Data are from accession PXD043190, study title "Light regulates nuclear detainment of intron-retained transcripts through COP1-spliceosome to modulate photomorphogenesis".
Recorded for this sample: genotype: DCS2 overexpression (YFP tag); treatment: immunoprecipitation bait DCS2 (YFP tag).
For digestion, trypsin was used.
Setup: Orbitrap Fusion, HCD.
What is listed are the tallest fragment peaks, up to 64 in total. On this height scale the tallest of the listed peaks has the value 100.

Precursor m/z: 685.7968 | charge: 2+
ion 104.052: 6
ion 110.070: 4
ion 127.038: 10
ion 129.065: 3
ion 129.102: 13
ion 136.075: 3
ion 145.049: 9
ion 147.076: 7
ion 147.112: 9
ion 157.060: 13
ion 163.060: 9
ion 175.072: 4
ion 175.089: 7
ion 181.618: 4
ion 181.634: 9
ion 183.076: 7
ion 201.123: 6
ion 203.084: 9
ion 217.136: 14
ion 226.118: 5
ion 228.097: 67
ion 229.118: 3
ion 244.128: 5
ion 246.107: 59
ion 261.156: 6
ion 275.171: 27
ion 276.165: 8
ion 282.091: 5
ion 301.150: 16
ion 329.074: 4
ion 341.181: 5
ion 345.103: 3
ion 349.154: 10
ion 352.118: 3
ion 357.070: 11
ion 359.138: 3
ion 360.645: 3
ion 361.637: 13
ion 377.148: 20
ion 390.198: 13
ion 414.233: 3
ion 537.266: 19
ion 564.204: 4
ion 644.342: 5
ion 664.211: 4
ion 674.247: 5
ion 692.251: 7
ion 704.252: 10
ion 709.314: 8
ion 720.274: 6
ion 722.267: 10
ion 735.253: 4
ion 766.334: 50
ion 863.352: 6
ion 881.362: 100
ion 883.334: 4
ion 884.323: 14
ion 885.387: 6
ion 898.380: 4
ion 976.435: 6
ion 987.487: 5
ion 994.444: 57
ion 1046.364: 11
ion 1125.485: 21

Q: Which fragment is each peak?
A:
mz,ion
147.11,y1
275.17,y3
390.20,y4
537.27,y5
709.31,y7
766.33,y8
881.36,y9
994.44,y10
1125.49,y11
175.07,b2
246.11,b3
377.15,b4
129.10,y1-H2O
201.12,y2-NH3
863.35,y9-H2O
976.44,y10-H2O
157.06,b2-H2O
228.10,b3-H2O
359.14,b4-H2O
147.08,a2
349.15,a4
129.07,int(GA)
175.09,int(AM-CO)
203.08,int(AM)
229.12,int(ID)
345.10,int(DGGD)
104.05,immonium M

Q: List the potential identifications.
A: SSAMIDGGDFDGAK
Probability: 99%